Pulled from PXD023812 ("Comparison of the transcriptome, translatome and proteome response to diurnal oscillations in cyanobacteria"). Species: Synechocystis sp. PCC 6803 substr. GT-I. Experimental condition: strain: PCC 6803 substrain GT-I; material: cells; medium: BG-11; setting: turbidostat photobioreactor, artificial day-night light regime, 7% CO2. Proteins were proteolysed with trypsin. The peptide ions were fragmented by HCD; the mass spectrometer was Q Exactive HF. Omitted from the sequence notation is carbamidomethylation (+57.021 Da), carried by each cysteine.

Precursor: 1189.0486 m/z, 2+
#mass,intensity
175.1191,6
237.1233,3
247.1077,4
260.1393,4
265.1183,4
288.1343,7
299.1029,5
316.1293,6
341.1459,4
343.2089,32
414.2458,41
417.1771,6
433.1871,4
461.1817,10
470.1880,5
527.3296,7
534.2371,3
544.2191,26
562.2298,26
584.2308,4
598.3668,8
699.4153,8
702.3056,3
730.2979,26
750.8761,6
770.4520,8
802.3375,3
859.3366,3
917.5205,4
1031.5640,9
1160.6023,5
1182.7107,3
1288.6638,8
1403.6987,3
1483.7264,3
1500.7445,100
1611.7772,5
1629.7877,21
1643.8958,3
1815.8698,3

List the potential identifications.
* [-17.0265]-QWYTWEPDQENFATAIAPAR [confident]

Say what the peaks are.
1500.74: y14, 414.25: y4, 343.21: y3, 544.22: b4-H2O, 562.23: b4, 730.30: b5-H2O, 1629.79: y15, 461.18: b3, 1031.56: y10, 699.42: y7, 770.45: y8, 1288.66: y12, 598.37: y6, 527.33: y5, 288.13: int TW, 316.13: int WE, 175.12: y1, 417.18: int TWE, 750.88: y14++, 470.19: int EPDQ, 1160.60: y11, 1611.78: y15-H2O, 247.11: int YT-H2O, 341.15: int PDQ, 260.14: int TW-CO, 433.19: a3, 584.23: int PDQEN, 265.12: int YT, 917.52: y9, 1483.73: y14-NH3, 237.12: int YT-CO, 1403.70: y13, 859.34: b6-H2O, 534.24: a4, 1815.87: y16

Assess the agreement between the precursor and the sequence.
m/z calculated: 1189.0478. Resulting error: +0.6 ppm.